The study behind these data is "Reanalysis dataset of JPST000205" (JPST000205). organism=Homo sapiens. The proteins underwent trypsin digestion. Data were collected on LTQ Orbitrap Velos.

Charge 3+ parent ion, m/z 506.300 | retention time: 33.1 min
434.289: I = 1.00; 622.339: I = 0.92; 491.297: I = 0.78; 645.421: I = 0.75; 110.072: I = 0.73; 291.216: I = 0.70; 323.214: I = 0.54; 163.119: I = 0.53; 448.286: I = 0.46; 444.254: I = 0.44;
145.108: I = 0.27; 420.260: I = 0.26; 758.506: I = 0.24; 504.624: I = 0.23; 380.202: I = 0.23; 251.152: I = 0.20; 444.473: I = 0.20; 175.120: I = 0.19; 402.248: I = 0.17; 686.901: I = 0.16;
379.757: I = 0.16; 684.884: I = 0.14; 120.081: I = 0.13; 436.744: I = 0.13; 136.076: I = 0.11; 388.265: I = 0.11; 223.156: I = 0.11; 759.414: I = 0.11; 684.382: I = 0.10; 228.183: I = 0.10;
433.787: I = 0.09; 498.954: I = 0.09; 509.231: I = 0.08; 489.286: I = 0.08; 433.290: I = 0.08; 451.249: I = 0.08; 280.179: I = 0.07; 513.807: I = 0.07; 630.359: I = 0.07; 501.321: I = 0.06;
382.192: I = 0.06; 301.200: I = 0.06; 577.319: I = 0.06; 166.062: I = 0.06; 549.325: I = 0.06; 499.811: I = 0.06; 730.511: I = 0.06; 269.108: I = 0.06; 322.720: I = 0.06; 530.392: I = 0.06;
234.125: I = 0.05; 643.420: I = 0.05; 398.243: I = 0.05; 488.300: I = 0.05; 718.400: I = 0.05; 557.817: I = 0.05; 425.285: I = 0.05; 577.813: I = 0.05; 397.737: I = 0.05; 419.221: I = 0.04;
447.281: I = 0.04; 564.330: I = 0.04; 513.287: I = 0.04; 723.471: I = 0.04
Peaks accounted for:
y1+ +K[+144.1021]	291.216
y2+ +E	420.260
y3+ +A	491.297
y4+ +M	622.339
y5++ +H	380.202
y6++ +L	436.744
y8++ +K[+144.1021]D	630.359
b2+ +[+144.1021]-IK[+144.1021]	530.392
b3+ +D	645.421
b3++	323.214
b4+ +L	758.506
b4++	379.757
b5++ +H	448.286
b6++ +M	513.807
b7++ +A	549.325
y2-H2O+	402.248
a4+	730.511
internal LH-CO	223.156
internal LH	251.152
internal HM	269.108
internal LHM	382.192
internal K[+144.1021]DL	501.321
imm(H)	110.072
cleaved tag	145.108
Potential peptides:
1. [+144.1021]-IK[+144.1021]DLHMAEK[+144.1021] (prob. 99%)
Modified residues: an iTRAQ 4-plex tag on the N-terminus, an iTRAQ 4-plex tag on K2 and an iTRAQ 4-plex tag on K9 | Theoretical neutral mass: 1515.8809 Da | Matched intensity: 59% | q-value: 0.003 | Protein match: Golgin subfamily A member 4 (GOLGA4, Q13439) | Precursor neutral mass: 1515.878 Da | Residues whose order the peaks leave open: none